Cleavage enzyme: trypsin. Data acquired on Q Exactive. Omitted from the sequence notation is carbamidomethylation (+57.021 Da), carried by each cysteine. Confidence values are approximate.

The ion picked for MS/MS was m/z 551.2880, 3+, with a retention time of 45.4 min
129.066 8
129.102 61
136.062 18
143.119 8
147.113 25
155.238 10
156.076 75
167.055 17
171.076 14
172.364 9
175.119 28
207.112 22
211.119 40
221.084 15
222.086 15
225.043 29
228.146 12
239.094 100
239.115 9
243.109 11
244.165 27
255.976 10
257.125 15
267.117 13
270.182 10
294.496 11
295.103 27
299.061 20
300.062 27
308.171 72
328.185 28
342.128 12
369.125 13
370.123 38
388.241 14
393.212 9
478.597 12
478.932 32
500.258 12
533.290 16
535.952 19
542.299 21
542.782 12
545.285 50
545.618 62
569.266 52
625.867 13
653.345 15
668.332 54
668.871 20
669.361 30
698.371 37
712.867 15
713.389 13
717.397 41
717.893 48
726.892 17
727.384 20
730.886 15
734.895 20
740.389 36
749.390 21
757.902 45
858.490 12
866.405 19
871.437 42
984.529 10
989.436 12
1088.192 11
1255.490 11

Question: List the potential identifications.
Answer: ARPEDVISEGRGKTH - high, 99%

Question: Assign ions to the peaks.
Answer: 156.076: y1 +H | 257.125: y2 +T | 129.066: y2^2 | 328.185: y6^2 | 871.437: y8 +SE | 984.529: y9 +I | 542.299: y10^2 +V | 712.867: y13^2 +PED | 228.146: b2 +AR | 569.266: b5 +PED | 668.332: b6 +V | 698.371: b13^2 | 239.115: y2-18 | 533.290: y10-18^2 | 211.119: b2-17 | 308.171: b3-17 | 740.389: b14-17^2 | 545.285: prec-18^3 | 545.618: prec-17^3 | 342.128: internal PED

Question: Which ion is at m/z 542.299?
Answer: m/z 542.299 represents y10^2, namely the last 10 residues (VISEGRGKTH), charge 2+.

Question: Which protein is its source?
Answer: 3-mercaptopyruvate sulfurtransferase (MPST, P25325, Homo sapiens), residues 283 to 297.